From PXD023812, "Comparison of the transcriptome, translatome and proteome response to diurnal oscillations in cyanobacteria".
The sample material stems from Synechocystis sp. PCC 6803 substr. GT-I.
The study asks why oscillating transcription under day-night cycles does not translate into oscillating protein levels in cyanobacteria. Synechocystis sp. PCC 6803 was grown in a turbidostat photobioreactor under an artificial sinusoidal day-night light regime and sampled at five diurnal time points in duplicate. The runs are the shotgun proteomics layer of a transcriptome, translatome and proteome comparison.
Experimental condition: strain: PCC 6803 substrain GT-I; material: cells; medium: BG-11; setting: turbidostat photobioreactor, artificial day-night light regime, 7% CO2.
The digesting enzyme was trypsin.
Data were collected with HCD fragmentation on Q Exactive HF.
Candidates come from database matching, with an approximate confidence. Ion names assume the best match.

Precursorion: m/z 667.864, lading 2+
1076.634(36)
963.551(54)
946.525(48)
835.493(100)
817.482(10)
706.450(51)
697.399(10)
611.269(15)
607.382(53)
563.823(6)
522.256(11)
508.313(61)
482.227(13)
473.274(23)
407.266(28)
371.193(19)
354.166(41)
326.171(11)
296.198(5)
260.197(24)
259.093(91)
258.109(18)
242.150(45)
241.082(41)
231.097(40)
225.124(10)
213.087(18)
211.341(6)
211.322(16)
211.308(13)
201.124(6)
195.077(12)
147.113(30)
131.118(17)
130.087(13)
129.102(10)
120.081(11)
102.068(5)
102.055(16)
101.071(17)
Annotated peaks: 101.07 [imm. Q]; 102.06 [a1]; 120.08 [imm. F]; 129.10 [y1-H2O]; 130.09 [y1-NH3]; 147.11 [y1]; 201.12 [internal VT]; 231.10 [a2]; 241.08 [b2-H2O]; 242.15 [internal LQ]; 258.11 [internal QE]; 259.09 [b2]; 260.20 [y2]; 354.17 [b3-H2O]; 371.19 [internal ELQ]; 407.27 [y3]; 473.27 [y8-H2O²⁺]; 482.23 [b4-H2O]; 508.31 [y4]; 607.38 [y5]; 611.27 [b5-H2O]; 706.45 [y6]; 817.48 [y7-H2O]; 835.49 [y7]; 946.53 [y8-NH3]; 963.55 [y8]; 1076.63 [y9]
Possible peptides:
1. EELQEVVTFLK (0.99)
PTMs: none
Share of listed intensity explained: 87%
Cleavages seen: 9 of 10
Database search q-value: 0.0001
Order not shown by the fragments: none